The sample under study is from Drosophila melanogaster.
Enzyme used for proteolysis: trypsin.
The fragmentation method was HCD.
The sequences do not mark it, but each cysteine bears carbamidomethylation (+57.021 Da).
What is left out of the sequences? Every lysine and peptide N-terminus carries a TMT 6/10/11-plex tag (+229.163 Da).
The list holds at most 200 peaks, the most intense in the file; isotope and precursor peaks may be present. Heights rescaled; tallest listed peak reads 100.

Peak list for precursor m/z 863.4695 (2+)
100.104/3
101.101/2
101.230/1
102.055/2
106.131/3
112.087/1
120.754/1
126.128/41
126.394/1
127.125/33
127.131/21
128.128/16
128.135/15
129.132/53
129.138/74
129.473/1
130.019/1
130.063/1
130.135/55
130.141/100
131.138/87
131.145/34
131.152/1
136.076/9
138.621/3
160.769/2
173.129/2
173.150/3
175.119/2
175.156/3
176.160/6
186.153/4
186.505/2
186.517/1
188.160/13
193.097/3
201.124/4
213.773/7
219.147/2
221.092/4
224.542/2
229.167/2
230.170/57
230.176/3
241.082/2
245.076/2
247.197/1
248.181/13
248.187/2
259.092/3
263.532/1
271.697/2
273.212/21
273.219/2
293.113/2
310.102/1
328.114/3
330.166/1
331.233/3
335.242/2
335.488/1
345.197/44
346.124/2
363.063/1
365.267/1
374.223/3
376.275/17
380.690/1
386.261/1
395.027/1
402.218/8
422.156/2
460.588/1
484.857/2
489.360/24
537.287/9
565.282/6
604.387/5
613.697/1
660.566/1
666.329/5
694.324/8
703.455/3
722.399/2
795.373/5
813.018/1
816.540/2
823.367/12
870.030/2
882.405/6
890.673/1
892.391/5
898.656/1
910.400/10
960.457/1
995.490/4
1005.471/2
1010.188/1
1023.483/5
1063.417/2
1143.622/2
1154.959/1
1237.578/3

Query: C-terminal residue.
Lysine, symbol K.

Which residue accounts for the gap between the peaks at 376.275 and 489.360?
The distance between the peaks is 113.085, which fits the residue mass of leucine or isoleucine (L/I), 113.084.

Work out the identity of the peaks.
y1 +K (376.28), y2 +I (489.36), y3 +D (604.39), y4 +V (703.46), y5 +I (816.54), b1 +N[Deamidated] (345.20), b2 +G (402.22), b3 +Y (565.28), b4 +E (694.32), b5 +E (823.37), b6 +S (910.40), b7 +I (1023.48), b9 +VD (1237.58), b6-H2O (892.39), b7-H2O (1005.47), a2 (374.22), a3 (537.29), a4 (666.33), a5 (795.37), a6 (882.41), a7 (995.49), SI-CO internal (173.13), GY-CO internal (193.10), SI internal (201.12), GY internal (221.09), EE-H2O internal (241.08), EE internal (259.09), YE internal (293.11), EES-H2O internal (328.11), ESI internal (330.17), EES internal (346.12), YEE internal (422.16), Imm-E (102.06), Imm-Y (136.08), whole tag (230.17), tag reporter (126.13), tag reporter (127.13), tag reporter (127.13), tag reporter (128.13), tag reporter (128.14), tag reporter (129.13), tag reporter (129.14), tag reporter (130.14), tag reporter (130.14), tag reporter (131.14), tag reporter (131.15), tag reporter (131.15)

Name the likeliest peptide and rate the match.
N[Deamidated]GYEESIVDIK
Probability: 0.99
Also possible: none close

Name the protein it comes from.
DNA topoisomerase 1 (Top1, P30189), residues 257 to 267.

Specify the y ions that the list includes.
y1, y2, y3, y4 and y5.

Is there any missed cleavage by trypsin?
Zero.

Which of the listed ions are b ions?
b1, b2, b3, b4, b5, b6, b7 and b9.